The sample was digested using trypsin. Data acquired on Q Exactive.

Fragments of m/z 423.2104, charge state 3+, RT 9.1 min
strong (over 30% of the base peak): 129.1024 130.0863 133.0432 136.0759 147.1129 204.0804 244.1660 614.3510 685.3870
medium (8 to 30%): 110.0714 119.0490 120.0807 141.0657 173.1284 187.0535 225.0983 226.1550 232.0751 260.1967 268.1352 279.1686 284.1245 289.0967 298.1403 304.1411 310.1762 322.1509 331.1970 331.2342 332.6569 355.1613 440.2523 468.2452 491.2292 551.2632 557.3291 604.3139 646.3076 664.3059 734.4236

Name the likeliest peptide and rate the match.
PSHVNELC[+57.0215]SPK (prob. 90%)

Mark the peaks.
y1	147.1129
y2	244.1660
y3	331.1970
y4	491.2292
y5	604.3139
b3	322.1509
b5++	268.1352
b6	664.3059
b6++	332.6569
y1-H2O	129.1024
y1-NH3	130.0863
y2-H2O	226.1550
b3-H2O	304.1411
immonium H	110.0714
immonium C(cam)	133.0432

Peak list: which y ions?
y1, y2, y3, y4 and y5.

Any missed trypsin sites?
No.